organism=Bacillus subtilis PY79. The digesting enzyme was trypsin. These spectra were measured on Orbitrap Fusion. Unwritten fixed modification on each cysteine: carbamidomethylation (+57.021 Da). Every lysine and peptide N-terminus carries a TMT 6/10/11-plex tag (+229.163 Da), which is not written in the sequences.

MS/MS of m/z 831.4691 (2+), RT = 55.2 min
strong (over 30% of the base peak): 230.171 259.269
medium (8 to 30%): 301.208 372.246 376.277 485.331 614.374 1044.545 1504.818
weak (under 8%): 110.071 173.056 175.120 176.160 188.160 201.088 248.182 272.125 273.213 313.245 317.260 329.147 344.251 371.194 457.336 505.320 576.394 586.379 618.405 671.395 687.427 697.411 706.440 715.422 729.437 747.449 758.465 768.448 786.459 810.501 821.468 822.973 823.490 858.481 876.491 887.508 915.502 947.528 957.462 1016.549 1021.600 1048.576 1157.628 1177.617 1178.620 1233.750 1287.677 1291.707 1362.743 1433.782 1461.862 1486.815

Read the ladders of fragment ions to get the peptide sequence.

Since the precursor at m/z 831.4691 has charge 2+, its neutral mass is 1660.924 Da.

Reading from the C-terminal end, the y series starts at water plus a proton (19.018):
y1 376.277: +357.259 = K(+229.16)
y2 505.320: +129.043 = E
y3 618.405: +113.085 = L/I
y4 747.449: +129.044 = E
y5 876.491: +129.042 = E
y6 947.528: +71.037 = A
y7 1048.576: +101.048 = T
y8 1177.617: +129.041 = E
From the last y ion up to MH+: 484.31 = a gap that could be R + V, after taking off the terminal +229.16

From the N-terminus, the b series, with one proton (1.007) as its origin:
b1 301.208: +300.201 = A with the terminal +229.16
b2 372.246: +71.038 = A
b3 485.331: +113.085 = L/I
b4 614.374: +129.043 = E
b5 715.422: +101.048 = T
b6 786.459: +71.037 = A
b7 915.502: +129.043 = E
b8 1044.545: +129.043 = E
b9 1157.628: +113.083 = L/I
From: last b ion; to: whole peptide (MH+ - H2O); difference: 486.29 = a gap that could be E + K(+229.16)

Sequence matched: AALETAEEIEK (theoretical mass 1660.929 Da). The ladders do not distinguish L from I.

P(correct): 99%
Peak labels:
201.088 → internal-AE
230.171 → intact tag
273.213 → a1
301.208 → b1
344.251 → a2
372.246 → b2
376.277 → y1
457.336 → a3
485.331 → b3
505.320 → y2
586.379 → a4
614.374 → b4
618.405 → y3
687.427 → a5
697.411 → b5-H2O
715.422 → b5
729.437 → y4-H2O
747.449 → y4
758.465 → a6
768.448 → b6-H2O
786.459 → b6
858.481 → y5-H2O
876.491 → y5
887.508 → a7
915.502 → b7
947.528 → y6
1016.549 → a8
1044.545 → b8
1048.576 → y7
1157.628 → b9
1177.617 → y8
1178.620 → y8+i